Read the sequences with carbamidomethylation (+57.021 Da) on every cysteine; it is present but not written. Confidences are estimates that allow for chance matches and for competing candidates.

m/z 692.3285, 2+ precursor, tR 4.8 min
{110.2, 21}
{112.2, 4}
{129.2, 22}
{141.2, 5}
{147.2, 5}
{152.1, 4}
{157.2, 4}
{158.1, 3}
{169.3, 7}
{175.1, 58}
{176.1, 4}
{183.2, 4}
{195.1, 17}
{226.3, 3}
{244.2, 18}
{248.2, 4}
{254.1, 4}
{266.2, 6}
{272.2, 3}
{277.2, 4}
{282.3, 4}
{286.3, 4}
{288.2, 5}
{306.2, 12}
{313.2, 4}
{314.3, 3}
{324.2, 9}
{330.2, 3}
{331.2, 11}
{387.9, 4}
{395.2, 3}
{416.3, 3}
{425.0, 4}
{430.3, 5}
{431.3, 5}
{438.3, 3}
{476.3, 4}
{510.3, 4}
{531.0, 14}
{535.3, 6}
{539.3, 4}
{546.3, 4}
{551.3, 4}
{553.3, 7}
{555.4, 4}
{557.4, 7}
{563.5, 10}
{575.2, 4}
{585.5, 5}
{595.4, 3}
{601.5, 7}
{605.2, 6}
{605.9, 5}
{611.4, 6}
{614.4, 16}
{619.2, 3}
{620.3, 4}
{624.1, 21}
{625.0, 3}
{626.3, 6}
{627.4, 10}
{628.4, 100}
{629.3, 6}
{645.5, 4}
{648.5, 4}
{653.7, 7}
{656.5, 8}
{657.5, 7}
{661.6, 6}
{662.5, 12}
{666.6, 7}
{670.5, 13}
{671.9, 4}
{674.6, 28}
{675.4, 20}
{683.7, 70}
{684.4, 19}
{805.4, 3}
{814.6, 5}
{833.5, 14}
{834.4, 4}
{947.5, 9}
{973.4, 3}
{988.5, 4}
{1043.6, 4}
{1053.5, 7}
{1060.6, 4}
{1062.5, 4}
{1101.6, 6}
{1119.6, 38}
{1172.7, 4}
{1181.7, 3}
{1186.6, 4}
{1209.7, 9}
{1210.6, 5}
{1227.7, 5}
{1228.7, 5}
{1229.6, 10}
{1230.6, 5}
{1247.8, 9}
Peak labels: y1 +R at 175.1, y2 +R at 331.2, y6++ at 416.3, y8 +TQ at 1060.6, y8++ at 531.0, y10++ +GE at 624.1, b2 +HG at 195.1, b3 +E at 324.2, b5 +TQ at 553.3, b9 at 1053.5, b10 +R at 1209.7, y1-H2O at 157.2, y2-H2O at 313.2, y5-H2O at 627.4, y5-NH3 at 628.4, y8-NH3 at 1043.6, y10-NH3 at 1229.6, b3-H2O at 306.2, b5-H2O at 535.3, precursor-H2O++ at 683.7, y5-NH3 iso1 at 629.3, b10 iso1 at 1210.6, y10-NH3 iso1 at 1230.6
Candidates:
1) HGETQWNAERR (99%)
Modifications: none; Monoisotopic mass: 1382.6440 Da; Precursor error: -1.1 ppm; Matched intensity: 43%; Observed mass: 1382.642 Da

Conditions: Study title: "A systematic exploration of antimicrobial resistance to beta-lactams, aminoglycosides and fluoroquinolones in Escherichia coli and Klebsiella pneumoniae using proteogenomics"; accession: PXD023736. Sample origin: Escherichia coli. The protein sample was treated with trypsin for digestion. Fragmentation: HCD; instrument: Orbitrap Fusion Lumos. Expect fragment mass errors of up to 0.5 m/z.